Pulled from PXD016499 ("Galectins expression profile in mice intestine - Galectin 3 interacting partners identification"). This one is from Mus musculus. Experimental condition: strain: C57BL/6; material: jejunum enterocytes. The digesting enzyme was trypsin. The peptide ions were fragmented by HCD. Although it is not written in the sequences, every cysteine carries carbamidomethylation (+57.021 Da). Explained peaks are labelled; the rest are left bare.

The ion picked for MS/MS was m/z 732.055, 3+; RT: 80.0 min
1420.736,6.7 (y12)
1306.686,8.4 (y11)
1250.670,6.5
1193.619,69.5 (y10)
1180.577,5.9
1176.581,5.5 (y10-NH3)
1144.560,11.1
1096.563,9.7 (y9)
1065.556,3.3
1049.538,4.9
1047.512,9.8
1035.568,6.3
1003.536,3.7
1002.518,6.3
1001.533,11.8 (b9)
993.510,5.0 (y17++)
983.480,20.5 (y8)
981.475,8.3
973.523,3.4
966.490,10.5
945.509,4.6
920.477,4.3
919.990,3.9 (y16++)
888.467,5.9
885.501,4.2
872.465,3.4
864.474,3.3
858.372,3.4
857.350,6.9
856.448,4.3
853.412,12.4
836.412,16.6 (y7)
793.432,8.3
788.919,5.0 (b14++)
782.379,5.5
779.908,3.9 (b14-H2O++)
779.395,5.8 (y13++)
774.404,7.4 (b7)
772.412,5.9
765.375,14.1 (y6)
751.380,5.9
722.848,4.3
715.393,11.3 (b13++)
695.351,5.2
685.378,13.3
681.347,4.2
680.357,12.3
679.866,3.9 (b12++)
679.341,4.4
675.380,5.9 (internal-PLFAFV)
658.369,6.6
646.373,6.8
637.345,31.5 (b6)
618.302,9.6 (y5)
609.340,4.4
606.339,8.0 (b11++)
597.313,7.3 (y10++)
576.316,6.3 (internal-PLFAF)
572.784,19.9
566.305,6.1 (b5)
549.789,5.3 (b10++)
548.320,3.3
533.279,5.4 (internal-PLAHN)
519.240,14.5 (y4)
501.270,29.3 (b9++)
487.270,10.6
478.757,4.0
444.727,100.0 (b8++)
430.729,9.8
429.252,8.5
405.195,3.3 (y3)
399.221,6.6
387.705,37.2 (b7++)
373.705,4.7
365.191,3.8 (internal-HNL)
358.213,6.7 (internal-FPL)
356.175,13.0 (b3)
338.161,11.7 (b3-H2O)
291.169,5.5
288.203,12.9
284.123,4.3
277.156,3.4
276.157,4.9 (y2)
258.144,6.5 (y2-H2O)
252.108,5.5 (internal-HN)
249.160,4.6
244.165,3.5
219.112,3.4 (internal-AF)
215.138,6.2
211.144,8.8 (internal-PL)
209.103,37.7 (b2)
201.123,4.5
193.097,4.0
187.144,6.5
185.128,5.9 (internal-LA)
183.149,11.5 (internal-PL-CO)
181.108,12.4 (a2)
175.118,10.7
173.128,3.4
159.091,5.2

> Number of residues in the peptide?
Peptide length = 19 residues.

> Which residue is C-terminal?
Lysine (K)

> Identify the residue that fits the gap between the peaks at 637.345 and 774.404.
The spacing of 137.059 matches histidine (H), whose residue mass is 137.059.

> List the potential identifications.
HAFPLAHNLPLFAFVNEEK
Match confidence: very strong, 99%

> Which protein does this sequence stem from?
Myotubularin (Mtm1, Q9Z2C5), residues 140 to 158; number of other genes with the same peptide: 1.

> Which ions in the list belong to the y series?
y2, y3, y4, y5, y6, y7, y8, y9, y10, y11, y12, y13, y16 and y17.

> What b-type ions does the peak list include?
b2, b3, b5, b6, b7, b8, b9, b10, b11, b12, b13 and b14.

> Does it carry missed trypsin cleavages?
None present.